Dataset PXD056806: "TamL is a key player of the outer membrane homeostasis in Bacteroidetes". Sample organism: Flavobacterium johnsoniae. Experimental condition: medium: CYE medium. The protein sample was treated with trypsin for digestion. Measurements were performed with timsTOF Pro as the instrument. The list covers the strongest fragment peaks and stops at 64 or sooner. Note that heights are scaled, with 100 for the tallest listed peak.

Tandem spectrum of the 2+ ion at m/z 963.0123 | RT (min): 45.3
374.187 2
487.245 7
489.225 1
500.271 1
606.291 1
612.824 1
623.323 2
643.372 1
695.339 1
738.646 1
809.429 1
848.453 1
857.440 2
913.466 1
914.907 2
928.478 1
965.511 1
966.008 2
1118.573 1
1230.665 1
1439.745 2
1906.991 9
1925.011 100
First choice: IVGETGGKDFIIAHPSANV
ID confidence: about even
Fragment ions:
  487.25 y5
  500.27 b5
  606.29 y6-H2O
  695.34 y7
  857.44 b9
  1230.67 b12
  1925.01 p